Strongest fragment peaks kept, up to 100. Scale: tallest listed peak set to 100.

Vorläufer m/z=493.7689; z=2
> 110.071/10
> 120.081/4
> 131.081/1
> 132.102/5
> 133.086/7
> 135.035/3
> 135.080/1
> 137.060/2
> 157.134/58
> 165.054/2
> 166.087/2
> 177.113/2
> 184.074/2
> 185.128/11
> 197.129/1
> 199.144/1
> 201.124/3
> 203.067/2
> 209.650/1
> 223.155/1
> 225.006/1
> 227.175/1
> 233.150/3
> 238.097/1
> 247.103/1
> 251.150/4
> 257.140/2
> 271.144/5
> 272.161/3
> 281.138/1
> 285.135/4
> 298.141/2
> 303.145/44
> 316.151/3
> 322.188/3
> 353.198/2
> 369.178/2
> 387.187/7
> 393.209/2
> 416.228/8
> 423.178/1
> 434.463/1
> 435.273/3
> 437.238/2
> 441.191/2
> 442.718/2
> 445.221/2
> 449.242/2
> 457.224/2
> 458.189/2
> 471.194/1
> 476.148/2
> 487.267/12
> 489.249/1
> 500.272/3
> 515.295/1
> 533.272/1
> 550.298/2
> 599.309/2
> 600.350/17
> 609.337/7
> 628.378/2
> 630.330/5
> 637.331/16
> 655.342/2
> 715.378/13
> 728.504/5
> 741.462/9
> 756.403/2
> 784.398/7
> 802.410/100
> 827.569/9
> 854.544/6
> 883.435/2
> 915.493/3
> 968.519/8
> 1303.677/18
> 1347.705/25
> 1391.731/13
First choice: ALSDLALHF
Match probability: 0.99
Could also be: none
Monoisotopic mass: 985.5233 Da | Precursor error: -0.0 ppm | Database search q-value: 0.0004 | Protein's organism: Homo sapiens | Measured neutral mass: 985.523 Da | Order taken from the database: none
Peak identities: 166.087 (y1) | 303.145 (y2) | 416.228 (y3) | 487.267 (y4) | 600.350 (y5) | 715.378 (y6) | 802.410 (y7) | 915.493 (y8) | 185.128 (b2) | 272.161 (b3) | 387.187 (b4) | 500.272 (b5) | 285.135 (y2-H2O) | 784.398 (y7-H2O) | 449.242 (y8-H2O 2+) | 369.178 (b4-H2O) | 157.134 (a2) | 201.124 (internal-LS) | 203.067 (internal-SD) | 223.155 (internal-LH-CO) | 251.150 (internal-LH) | 298.141 (internal-LSD-H2O) | 316.151 (internal-LSD) | 322.188 (internal-ALH) | 435.273 (internal-LALH) | 110.071 (immonium H) | 120.081 (immonium F)

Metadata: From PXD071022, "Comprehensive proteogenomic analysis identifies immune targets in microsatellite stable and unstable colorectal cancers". Species of origin: Homo sapiens. Enzyme: none (no digestion step). What were the spectra measured on? Orbitrap Ascend.